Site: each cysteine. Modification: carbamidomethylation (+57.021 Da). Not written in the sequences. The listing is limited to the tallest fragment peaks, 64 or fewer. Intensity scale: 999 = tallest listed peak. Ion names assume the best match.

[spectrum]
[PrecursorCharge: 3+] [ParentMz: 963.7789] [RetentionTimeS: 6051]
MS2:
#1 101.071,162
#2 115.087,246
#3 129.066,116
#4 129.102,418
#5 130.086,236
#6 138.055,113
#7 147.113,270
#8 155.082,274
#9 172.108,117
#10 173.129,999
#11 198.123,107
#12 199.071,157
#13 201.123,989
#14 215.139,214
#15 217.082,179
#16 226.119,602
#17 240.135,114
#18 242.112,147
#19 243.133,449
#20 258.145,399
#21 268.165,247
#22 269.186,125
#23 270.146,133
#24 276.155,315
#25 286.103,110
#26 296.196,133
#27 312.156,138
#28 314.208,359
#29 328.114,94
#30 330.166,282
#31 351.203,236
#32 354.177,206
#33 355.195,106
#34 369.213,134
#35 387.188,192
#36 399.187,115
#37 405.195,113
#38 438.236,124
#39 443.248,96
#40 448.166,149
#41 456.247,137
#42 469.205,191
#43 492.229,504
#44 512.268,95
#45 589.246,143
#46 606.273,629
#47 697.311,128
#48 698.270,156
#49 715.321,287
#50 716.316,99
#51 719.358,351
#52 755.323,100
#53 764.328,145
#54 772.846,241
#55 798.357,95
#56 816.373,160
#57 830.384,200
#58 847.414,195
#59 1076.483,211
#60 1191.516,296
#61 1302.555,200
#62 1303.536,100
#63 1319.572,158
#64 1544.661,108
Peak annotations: y1+ +K 147.113, y2+ +E 276.155, y3+ +E 405.195, y4+ +S 492.229, y5+ +N 606.273, y6+ +L 719.358, y7+ +Q 847.414, y9+ +ND 1076.483, y10+ +D 1191.516, y11+ +Q 1319.572, y13++ +PQ 772.846, b2+ +SL 201.123, b3+ +L 314.208, b4+ +E 443.248, y1-H2O+ 129.102, y1-NH3+ 130.086, y2-H2O+ 258.145, y3-H2O+ 387.188, y5-NH3+ 589.246, y7-NH3+ 830.384, y11-NH3+ 1302.555, y12-H2O++ 715.321, y13-NH3++ 764.328, b3-H2O+ 296.196, b5-H2O+ 512.268, a2+ 173.129, int. PG 155.082, int. PQ-CO 198.123, int. ES-H2O 199.071, int. LT 215.139, int. ES 217.082, int. PQ 226.119, int. SPG 242.112, int. LE 243.133, int. PGL 268.165, int. LES-H2O 312.156, int. LES 330.166, int. PQQ 354.177, int. SPGL 355.195, int. PGLT 369.213, int. PGLTS 456.247, int. PQQD 469.205, int. PQQDND 698.270, Q immonium 101.071
Possible peptides:
#1 SLLESPGLTSGSDTPQQDNDQLNSEEK (confidence 99%)
Chemical formula: C117H189N33O52; Calculated monoisotopic mass: 2888.3159 Da; Intensity explained: 82%; Protein: Paired mesoderm homeobox protein 1 (PRRX1, P54821); Position in protein: 63-89; Protein's organism: Homo sapiens; Residues the ladder does not order: S1-L2, S5-T14, P15-Q16, N19-D20

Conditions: This sample is of Homo sapiens origin. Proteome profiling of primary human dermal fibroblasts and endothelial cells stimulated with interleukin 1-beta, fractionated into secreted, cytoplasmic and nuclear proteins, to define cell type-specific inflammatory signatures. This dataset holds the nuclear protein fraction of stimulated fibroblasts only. Sample conditions: material: fibroblast cells; treatment: interleukin 1-beta; extract: nuclear protein fraction; method: data-dependent LC-MS/MS, Q Exactive, label-free. Digestion protease: trypsin. Fragmentation | HCD.